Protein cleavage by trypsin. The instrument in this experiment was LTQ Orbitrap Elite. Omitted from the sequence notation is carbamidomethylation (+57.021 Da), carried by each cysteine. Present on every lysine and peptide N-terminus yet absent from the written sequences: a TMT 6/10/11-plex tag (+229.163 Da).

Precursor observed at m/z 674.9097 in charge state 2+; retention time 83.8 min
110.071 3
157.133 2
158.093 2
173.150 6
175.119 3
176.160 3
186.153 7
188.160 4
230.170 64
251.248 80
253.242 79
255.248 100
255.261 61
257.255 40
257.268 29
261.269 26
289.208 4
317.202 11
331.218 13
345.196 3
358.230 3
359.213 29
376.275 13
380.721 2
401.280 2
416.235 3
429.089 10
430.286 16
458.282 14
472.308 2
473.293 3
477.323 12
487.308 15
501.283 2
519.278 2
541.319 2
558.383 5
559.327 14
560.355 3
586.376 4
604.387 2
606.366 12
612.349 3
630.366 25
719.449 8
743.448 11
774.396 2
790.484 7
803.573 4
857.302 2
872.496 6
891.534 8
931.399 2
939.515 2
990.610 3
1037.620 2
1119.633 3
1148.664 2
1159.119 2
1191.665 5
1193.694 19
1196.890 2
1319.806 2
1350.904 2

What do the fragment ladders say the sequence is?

Converting the precursor at m/z 674.9097 (2+) to neutral mass gives 1347.805 Da.

y ladder, starting at 19.018 for water plus a proton, read from the C-terminus:
y1 376.275: +357.257 = K(+229.16)
y2 477.323: +101.048 = T
y3 606.366: +129.043 = E
y4 719.449: +113.083 = L/I
y5 790.484: +71.035 = A
y6 891.534: +101.050 = T
y7 990.610: +99.076 = V
Last y -> MH+ (whole peptide): 358.20 = E with the terminal +229.16

b ladder (N-terminus first), start = proton (1.007):
b1 359.213: +358.206 = E with the terminal +229.16
b2 458.282: +99.069 = V
b3 559.327: +101.045 = T
b4 630.366: +71.039 = A
b5 743.448: +113.082 = L/I
b6 872.496: +129.048 = E
MH+ - H2O - last b ion: 458.31 = a gap consistent with K(+229.16) + T

Calculated mass 1347.802 Da; matched peptide EVTAIETK. The steps do not tell L from I, so the letters chosen there are not shown by the ladders.

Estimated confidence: 0.99
Assignments: {"230.170": "whole tag", "359.213": "b1", "630.366": "b4", "430.286": "a2", "559.327": "b3", "458.282": "b2", "376.275": "y1", "331.218": "a1", "606.366": "y3", "477.323": "y2", "743.448": "b5", "891.534": "y6", "719.449": "y4", "790.484": "y5", "872.496": "b6", "612.349": "b4-H2O", "990.610": "y7", "541.319": "b3-H2O"}